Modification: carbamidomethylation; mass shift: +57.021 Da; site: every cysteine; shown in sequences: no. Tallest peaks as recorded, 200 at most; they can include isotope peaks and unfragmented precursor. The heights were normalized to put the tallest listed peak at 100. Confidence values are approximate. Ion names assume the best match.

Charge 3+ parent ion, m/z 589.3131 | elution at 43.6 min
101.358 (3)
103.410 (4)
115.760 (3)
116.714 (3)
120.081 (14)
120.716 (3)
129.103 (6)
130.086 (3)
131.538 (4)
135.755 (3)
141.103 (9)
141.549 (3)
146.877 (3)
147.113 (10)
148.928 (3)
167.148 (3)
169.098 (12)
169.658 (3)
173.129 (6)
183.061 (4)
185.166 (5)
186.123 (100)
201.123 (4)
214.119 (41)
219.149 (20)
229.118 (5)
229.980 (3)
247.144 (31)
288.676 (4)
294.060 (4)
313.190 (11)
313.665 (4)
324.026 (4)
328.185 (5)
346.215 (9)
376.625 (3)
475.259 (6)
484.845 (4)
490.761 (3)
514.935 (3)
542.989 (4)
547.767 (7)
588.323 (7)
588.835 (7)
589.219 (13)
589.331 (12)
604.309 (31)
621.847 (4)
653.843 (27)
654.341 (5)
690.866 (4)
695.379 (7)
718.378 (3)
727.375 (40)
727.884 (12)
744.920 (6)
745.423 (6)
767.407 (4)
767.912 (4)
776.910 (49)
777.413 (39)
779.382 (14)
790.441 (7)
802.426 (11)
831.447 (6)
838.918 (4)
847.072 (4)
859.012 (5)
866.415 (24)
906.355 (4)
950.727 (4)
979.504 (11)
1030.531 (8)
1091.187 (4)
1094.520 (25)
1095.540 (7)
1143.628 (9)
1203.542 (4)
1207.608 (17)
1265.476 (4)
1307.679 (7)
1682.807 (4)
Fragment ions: 120.081: imm F, 129.103: y1-H2O, 130.086: y1-NH3, 147.113: y1, 173.129: int(IS-CO), 186.123: a2, 201.123: int(IS), 214.119: b2, 219.149: int(VF-CO), 229.118: int(ID), 247.144: int(VF), 313.190: b3, 328.185: int(VID), 346.215: int(VVF), 547.767: y10(2+), 604.309: y11(2+), 621.847: y12-CH4SO(2+), 653.843: y12(2+), 654.341: y12(2+) isotope, 695.379: y13-CH4SO(2+), 718.378: y13-H2O(2+), 727.375: y13(2+), 776.910: y14(2+), 777.413: y14(2+) isotope, 779.382: y7, 866.415: y8, 979.504: y9, 1030.531: y10-CH4SO, 1094.520: y10, 1207.608: y11
ID: NVVFVIDISGSM(ox)RGQK [99%]
Mods: oxidation on M12 | Calculated monoisotopic mass: 1764.9193 Da | Error: -1.0 ppm | Protein match: Inter-alpha-trypsin inhibitor heavy chain H1 (ITIH1, P19827) | Organism: Homo sapiens

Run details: This sample is of Homo sapiens origin. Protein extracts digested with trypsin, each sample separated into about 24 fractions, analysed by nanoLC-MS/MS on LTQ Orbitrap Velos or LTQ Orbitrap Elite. The protein sample was treated with trypsin for digestion. Frag. method: HCD.